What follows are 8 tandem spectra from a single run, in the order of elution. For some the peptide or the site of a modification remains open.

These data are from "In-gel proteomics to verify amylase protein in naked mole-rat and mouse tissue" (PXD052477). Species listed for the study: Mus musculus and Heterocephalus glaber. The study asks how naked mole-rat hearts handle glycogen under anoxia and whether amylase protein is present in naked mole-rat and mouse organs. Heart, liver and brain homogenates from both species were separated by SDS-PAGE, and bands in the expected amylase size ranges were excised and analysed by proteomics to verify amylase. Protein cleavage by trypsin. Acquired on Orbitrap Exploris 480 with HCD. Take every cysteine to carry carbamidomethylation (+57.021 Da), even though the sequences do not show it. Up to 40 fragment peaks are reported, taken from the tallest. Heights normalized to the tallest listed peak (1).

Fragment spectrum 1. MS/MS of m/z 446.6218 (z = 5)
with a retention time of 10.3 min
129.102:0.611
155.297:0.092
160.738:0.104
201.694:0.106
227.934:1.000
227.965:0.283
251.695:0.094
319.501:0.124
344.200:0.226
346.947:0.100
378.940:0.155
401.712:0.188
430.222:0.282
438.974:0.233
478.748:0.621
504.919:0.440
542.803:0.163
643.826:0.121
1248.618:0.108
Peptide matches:
- KESDEKPESDKPGDNIRER (confidence 90%)
Mods: none
Calculated mass: 2228.0669 Da
Precursor mass error: +2.6 ppm
Peak labels:
129.102:0.611 (?)
155.297:0.092 (?)
160.738:0.104 (?)
201.694:0.106 (?)
227.934:1.000 (?)
227.965:0.283 (?)
251.695:0.094 (?)
319.501:0.124 (y8+++)
344.200:0.226 (y5++)
346.947:0.100 (?)
378.940:0.155 (?)
401.712:0.188 (y6++)
430.222:0.282 (y7++)
438.974:0.233 (?)
478.748:0.621 (y8++)
504.919:0.440 (y13+++)
542.803:0.163 (y9++)
643.826:0.121 (y11++)
1248.618:0.108 (?)

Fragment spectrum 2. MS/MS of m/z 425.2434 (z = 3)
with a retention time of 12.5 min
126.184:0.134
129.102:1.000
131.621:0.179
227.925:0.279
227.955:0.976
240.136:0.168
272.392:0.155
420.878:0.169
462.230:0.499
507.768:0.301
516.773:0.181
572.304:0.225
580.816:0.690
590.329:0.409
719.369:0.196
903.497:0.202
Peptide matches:
- IKEALEKSEAR (confidence 99%)
Mods: none
Calculated mass: 1272.7038 Da
Precursor mass error: +3.6 ppm
Species: Heterocephalus glaber
Peak labels:
126.184:0.134 (?)
129.102:1.000 (?)
131.621:0.179 (?)
227.925:0.279 (?)
227.955:0.976 (?)
240.136:0.168 (?)
272.392:0.155 (?)
420.878:0.169 (?)
462.230:0.499 (y4)
507.768:0.301 (y9-H2O++)
516.773:0.181 (y9++)
572.304:0.225 (y5-H2O)
580.816:0.690 (y10++)
590.329:0.409 (y5)
719.369:0.196 (y6)
903.497:0.202 (y8)

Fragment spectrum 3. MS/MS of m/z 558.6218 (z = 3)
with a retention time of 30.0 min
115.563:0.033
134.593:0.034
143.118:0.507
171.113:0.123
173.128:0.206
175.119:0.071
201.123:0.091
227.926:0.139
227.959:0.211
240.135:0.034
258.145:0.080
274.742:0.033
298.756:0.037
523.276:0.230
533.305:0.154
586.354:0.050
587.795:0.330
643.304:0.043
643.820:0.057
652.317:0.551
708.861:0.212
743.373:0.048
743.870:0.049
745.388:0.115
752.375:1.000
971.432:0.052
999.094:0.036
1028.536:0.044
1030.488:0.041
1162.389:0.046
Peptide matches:
- GISLEEGSRPDVSATR (confidence 99%)
Mods: none
Calculated mass: 1672.8380 Da
Precursor mass error: +3.3 ppm
Peak labels:
115.563:0.033 (?)
134.593:0.034 (?)
143.118:0.507 (a2)
171.113:0.123 (b2)
173.128:0.206 (internal-IS-CO)
175.119:0.071 (y1)
201.123:0.091 (internal-IS)
227.926:0.139 (?)
227.959:0.211 (?)
240.135:0.034 (b3-H2O)
258.145:0.080 (b3)
274.742:0.033 (?)
298.756:0.037 (?)
523.276:0.230 (y10++)
533.305:0.154 (y5)
586.354:0.050 (?)
587.795:0.330 (y11++)
643.304:0.043 (?)
643.820:0.057 (?)
652.317:0.551 (y12++)
708.861:0.212 (y13++)
743.373:0.048 (y14-H2O++)
743.870:0.049 (y14-H2O++ isotope)
745.388:0.115 (y7)
752.375:1.000 (y14++)
971.432:0.052 (?)
999.094:0.036 (?)
1028.536:0.044 (?)
1030.488:0.041 (?)
1162.389:0.046 (?)

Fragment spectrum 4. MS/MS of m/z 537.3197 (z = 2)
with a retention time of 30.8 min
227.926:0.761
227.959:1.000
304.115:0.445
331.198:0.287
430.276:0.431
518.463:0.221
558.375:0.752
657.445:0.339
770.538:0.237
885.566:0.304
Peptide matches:
- STDIVKAIAR (confidence 99%)
Mods: none
Calculated mass: 1072.6241 Da
Precursor mass error: +0.7 ppm
Peak labels:
227.926:0.761 (?)
227.959:1.000 (?)
304.115:0.445 (b3)
331.198:0.287 (?)
430.276:0.431 (y4)
518.463:0.221 (?)
558.375:0.752 (y5)
657.445:0.339 (y6)
770.538:0.237 (y7)
885.566:0.304 (y8)

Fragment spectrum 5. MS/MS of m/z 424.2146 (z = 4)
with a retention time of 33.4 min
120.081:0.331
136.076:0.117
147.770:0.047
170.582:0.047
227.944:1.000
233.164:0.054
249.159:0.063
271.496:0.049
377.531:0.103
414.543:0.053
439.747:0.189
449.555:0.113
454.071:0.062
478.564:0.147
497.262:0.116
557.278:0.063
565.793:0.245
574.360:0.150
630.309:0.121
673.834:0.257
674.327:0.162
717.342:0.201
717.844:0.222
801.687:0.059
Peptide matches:
- IFSSEHDIFRESAR (confidence 90%)
Mods: none
Calculated mass: 1692.8220 Da
Precursor mass error: +4.3 ppm
Peak labels:
120.081:0.331 (imm F)
136.076:0.117 (?)
147.770:0.047 (?)
170.582:0.047 (?)
227.944:1.000 (?)
233.164:0.054 (a2)
249.159:0.063 (?)
271.496:0.049 (?)
377.531:0.103 (y9+++)
414.543:0.053 (?)
439.747:0.189 (y7++)
449.555:0.113 (y11+++)
454.071:0.062 (?)
478.564:0.147 (y12+++)
497.262:0.116 (y8++)
557.278:0.063 (y9-NH3++)
565.793:0.245 (y9++)
574.360:0.150 (?)
630.309:0.121 (y10++)
673.834:0.257 (y11++)
674.327:0.162 (?)
717.342:0.201 (y12++)
717.844:0.222 (y12++ isotope)
801.687:0.059 (?)

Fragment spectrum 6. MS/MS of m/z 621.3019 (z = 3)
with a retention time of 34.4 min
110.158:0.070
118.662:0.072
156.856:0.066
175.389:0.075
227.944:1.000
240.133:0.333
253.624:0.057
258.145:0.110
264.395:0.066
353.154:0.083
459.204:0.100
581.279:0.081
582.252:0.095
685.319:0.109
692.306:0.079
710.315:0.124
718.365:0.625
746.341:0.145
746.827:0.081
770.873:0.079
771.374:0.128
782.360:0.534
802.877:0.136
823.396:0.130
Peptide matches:
- GSILEDISHQPPEHM[Oxidation]R (confidence 90%)
Mods: oxidation on M15
Calculated mass: 1860.8788 Da
Precursor mass error: +2.7 ppm
Peak labels:
110.158:0.070 (?)
118.662:0.072 (?)
156.856:0.066 (?)
175.389:0.075 (?)
227.944:1.000 (?)
240.133:0.333 (b3-H2O)
253.624:0.057 (?)
258.145:0.110 (b3)
264.395:0.066 (?)
353.154:0.083 (internal-SHQ)
459.204:0.100 (y3)
581.279:0.081 (?)
582.252:0.095 (?)
685.319:0.109 (y5)
692.306:0.079 (?)
710.315:0.124 (?)
718.365:0.625 (y6-CH4SO)
746.341:0.145 (y12++)
746.827:0.081 (?)
770.873:0.079 (b14++)
771.374:0.128 (b14++ isotope)
782.360:0.534 (y6)
802.877:0.136 (y13++)
823.396:0.130 (?)

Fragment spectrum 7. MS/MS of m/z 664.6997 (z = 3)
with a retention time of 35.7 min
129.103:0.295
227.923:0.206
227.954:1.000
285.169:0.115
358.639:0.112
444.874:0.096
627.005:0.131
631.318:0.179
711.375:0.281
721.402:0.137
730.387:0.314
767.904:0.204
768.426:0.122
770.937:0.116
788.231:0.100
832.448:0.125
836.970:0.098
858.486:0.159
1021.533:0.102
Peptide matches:
- LSKELGLETYKVNVNER (confidence 65%)
- LSKELGIETYKVNVNER (confidence 25%)
Peak labels (best match):
129.103:0.295 (?)
227.923:0.206 (?)
227.954:1.000 (?)
285.169:0.115 (?)
358.639:0.112 (?)
444.874:0.096 (?)
627.005:0.131 (y16+++)
631.318:0.179 (y5)
711.375:0.281 (y12++)
721.402:0.137 (?)
730.387:0.314 (y6)
767.904:0.204 (y13++)
768.426:0.122 (?)
770.937:0.116 (?)
788.231:0.100 (?)
832.448:0.125 (y14++)
836.970:0.098 (?)
858.486:0.159 (y7)
1021.533:0.102 (y8)

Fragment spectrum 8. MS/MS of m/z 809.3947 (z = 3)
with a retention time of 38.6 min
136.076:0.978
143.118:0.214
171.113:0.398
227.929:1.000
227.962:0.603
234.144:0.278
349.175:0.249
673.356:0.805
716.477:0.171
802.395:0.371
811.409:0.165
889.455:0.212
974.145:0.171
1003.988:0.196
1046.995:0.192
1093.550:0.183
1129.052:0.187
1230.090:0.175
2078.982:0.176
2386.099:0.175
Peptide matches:
- VAYSNNGVNWVEYKEPGAVDSK (confidence 90%)
Mods: none
Calculated mass: 2425.1550 Da
Precursor mass error: +3.0 ppm
Species: Heterocephalus glaber
Peak labels:
136.076:0.978 (imm Y)
143.118:0.214 (a2)
171.113:0.398 (b2)
227.929:1.000 (?)
227.962:0.603 (?)
234.144:0.278 (y2)
349.175:0.249 (y3)
673.356:0.805 (y7)
716.477:0.171 (?)
802.395:0.371 (y8)
811.409:0.165 (y14++)
889.455:0.212 (y16++)
974.145:0.171 (?)
1003.988:0.196 (?)
1046.995:0.192 (y19++)
1093.550:0.183 (y10)
1129.052:0.187 (?)
1230.090:0.175 (?)
2078.982:0.176 (?)
2386.099:0.175 (?)